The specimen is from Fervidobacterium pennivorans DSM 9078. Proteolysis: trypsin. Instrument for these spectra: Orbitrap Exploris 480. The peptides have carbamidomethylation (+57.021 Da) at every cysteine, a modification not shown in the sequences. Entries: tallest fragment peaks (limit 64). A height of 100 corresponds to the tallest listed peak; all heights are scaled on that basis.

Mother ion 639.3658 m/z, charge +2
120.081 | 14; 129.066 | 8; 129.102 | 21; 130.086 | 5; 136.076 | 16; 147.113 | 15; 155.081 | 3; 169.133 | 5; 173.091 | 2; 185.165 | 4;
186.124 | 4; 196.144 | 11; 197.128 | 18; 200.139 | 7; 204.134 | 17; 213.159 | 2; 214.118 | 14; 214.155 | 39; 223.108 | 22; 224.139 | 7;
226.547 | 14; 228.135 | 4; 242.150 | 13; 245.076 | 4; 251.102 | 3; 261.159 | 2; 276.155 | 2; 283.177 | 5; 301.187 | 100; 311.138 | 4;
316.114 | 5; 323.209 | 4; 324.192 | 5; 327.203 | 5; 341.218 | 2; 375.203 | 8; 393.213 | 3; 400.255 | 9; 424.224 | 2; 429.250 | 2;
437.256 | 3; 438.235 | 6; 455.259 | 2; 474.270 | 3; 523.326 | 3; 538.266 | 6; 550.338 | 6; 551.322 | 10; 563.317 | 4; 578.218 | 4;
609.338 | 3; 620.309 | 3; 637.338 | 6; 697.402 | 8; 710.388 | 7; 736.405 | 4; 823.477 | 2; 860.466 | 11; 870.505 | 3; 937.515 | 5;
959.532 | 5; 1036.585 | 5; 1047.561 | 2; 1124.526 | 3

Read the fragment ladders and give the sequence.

From precursor m/z 639.3658 and charge 2+, the neutral mass comes to 1276.717 Da.

The y ions, taken from the C-terminus, build up from water plus a proton (19.018):
y1 147.113: +128.095 = K
y2 204.134: +57.021 = G
y3 301.187: +97.053 = P
y4 400.255: +99.068 = V
y5 563.317: +163.062 = Y
y6 710.388: +147.071 = F
y7 823.477: +113.089 = L/I
y8 937.515: +114.038 = N
y9 1036.585: +99.070 = V
Step from the final y ion to the whole peptide (MH+): 241.14 = a gap that could be L/I + Q

b series from the N-terminal end, starting value H+ (1.007):
b2 242.150: +241.143 = a gap that could be L/I + Q
b3 341.218: +99.068 = V
b4 455.259: +114.041 = N

Partial sequence: <241.143>VNLFYVPGK. Read L as L or I.

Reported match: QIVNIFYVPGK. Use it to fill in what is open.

241.143 Da is QI, whose residues add up to 241.143.
Whole peptide: calculated 1276.718 Da, measured 1276.717.

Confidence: high, 99%
Assigned peaks:
mz,ion
120.081,imm F
129.102,y1-H2O
130.086,y1-NH3
136.076,imm Y
147.113,y1
155.081,int PG
169.133,int VP-CO
185.165,int IV-CO
186.124,y2-H2O
197.128,int VP
200.139,int NI-CO
204.134,y2
213.159,int IV
214.118,int VN
214.155,a2
224.139,b2-H2O
228.135,int NI
242.150,b2
261.159,int IF
283.177,y3-H2O
301.187,y3
311.138,int FY
323.209,b3-H2O
324.192,b3-NH3
327.203,int IVN
341.218,b3
375.203,int NIF
400.255,y4
424.224,int IFY
437.256,b4-H2O
438.235,b4-NH3
455.259,b4
474.270,int VNIF
538.266,int NIFY
550.338,b5-H2O
551.322,b5-NH3
563.317,y5
697.402,b6-H2O
710.388,y6
823.477,y7
860.466,b7-H2O
937.515,y8
959.532,b8-H2O
1036.585,y9